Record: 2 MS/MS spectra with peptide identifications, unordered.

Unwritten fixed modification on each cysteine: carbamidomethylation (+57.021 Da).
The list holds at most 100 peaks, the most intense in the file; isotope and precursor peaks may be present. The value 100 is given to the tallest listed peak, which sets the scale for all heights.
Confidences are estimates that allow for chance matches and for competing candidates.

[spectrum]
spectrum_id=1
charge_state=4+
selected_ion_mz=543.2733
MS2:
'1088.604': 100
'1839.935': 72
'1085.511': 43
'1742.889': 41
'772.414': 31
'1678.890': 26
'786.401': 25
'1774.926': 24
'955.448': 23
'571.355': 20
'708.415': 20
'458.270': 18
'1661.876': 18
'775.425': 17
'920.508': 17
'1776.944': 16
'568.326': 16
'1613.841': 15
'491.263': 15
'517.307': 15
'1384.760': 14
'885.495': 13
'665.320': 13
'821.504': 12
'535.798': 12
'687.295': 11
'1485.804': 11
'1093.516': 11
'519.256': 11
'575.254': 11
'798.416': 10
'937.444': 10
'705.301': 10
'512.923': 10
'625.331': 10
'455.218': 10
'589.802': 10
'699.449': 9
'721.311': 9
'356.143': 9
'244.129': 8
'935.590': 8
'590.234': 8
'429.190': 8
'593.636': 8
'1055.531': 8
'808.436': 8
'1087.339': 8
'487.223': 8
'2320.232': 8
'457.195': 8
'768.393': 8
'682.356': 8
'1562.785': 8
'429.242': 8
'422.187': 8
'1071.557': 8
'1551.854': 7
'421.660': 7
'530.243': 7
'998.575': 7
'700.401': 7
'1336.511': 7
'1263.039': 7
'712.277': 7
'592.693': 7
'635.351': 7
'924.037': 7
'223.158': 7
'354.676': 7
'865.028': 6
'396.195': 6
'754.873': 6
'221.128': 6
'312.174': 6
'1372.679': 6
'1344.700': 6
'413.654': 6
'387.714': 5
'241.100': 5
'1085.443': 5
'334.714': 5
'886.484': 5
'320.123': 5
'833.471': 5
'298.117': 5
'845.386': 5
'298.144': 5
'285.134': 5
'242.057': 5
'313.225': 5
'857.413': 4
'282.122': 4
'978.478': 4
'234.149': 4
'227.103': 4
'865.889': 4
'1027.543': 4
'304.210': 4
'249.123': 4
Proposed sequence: VCAPEETTFHLLHLSLM[Oxidation]R
Conf.: fairly confident
Calculated mass: 2169.0711 Da
Bonds covered: 8 of 17
Species: Mus musculus
Precursor neutral mass: 2169.064 Da
Peak identities: y15 1839.935; y14 1742.889; y6 772.414; y14-CH4SO 1678.890; y5-CH4SO 571.355; y6-CH4SO 708.415; y4-CH4SO 458.270; y9++ 568.326; y13 1613.841; y7 885.495; y13-H2O++ 798.416; y8 998.575; y5 635.351

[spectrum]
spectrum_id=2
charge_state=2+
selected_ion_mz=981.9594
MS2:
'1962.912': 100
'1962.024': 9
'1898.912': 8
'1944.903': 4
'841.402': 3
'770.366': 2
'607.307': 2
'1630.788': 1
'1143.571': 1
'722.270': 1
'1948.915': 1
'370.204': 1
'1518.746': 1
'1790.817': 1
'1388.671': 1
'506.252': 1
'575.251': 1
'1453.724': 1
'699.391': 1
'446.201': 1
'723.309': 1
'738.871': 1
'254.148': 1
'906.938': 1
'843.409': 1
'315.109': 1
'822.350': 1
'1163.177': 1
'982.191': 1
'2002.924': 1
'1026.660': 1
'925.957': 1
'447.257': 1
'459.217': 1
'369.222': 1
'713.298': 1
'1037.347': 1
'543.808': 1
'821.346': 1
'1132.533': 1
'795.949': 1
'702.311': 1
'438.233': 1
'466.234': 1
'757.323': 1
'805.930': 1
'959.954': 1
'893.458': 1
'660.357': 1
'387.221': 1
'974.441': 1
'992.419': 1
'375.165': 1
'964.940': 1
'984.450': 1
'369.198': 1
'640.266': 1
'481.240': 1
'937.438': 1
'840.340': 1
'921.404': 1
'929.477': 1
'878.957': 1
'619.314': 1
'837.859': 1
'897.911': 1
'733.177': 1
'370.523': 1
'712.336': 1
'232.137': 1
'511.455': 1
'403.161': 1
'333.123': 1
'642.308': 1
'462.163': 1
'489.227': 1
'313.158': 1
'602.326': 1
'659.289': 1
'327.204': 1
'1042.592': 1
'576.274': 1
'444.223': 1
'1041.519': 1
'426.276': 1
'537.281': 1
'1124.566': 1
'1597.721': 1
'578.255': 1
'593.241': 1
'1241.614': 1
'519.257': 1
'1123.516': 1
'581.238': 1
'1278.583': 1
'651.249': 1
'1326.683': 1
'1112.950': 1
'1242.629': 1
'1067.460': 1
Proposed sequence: ATCIEM[Oxidation]VTSLAYTHHGR
Conf.: fairly confident
Calculated mass: 1961.9088 Da
Bonds covered: 13 of 16
Species: Mus musculus
Precursor neutral mass: 1961.904 Da
Peak identities: p 1962.912; y7 841.402; y6 770.366; y5 607.307; y14 1630.788; b6 722.270; y15 1790.817; y12 1388.671; y4 506.252; b5 575.251; b4 446.201; b3-H2O 315.109; b7 821.346; y3 369.198; y16-H2O++ 937.438; y2 232.137; b3 333.123; y4-NH3 489.227; y9 1041.519; y10-H2O 1124.566

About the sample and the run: The material is from Mus musculus. The proteins had been digested by trypsin. The data come from timsTOF Pro. Multiply charged fragments may be listed at their singly charged m/z, since the data were charge-deconvoluted.